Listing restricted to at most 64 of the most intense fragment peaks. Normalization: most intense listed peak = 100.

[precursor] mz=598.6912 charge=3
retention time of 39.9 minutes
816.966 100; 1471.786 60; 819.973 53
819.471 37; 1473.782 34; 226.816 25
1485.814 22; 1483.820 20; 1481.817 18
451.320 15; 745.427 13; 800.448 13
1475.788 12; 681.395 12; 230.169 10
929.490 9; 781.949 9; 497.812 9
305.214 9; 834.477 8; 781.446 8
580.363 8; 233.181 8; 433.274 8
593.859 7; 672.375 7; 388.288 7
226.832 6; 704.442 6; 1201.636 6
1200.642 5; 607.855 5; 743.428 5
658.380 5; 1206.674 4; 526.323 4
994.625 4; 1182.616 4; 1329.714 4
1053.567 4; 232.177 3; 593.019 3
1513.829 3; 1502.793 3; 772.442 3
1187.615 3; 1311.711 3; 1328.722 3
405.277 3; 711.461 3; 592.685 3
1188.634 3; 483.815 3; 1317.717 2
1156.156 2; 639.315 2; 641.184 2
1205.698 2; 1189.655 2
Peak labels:
305.214: whole tag
405.277: a1
433.274: b1
451.320: y1
497.812: b3(2+)
526.323: b4(2+)
580.363: y2
592.685: precursor-18(3+)
593.019: precursor-17(3+)
607.855: b5(2+)
672.375: b6(2+)
681.395: y6(2+)
743.428: y3
800.448: y4
929.490: y5
994.625: b3
Putative peptide: [TMTpro]-QK[TMTpro]EGYEK[TMTpro] (prob. 99%)
PTMs: a TMTpro tag on the N-terminus, a TMTpro tag on K2 and a TMTpro tag on K7; Chemical formula: C62[13C]21H135N13[15N]6O23; Calculated mass: 1793.0505 Da; Intensity explained: 18%; Backbone bonds with an ion: 6 of 6; Protein's organism: Bdellovibrio bacteriovorus; Observed mass: 1793.052 Da; Stretches of unproven order: none

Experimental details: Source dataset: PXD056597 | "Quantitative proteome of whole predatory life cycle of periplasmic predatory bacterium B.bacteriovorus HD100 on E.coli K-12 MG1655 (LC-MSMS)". Sample from Bdellovibrio bacteriovorus HD100. Sample details: strain: HD100 and K-12 MG1655; material: cell pellet; genotype: wild type; medium: Ca/HEPES buffer. The digesting enzyme was trypsin. Acquisition was done on Orbitrap Fusion Lumos.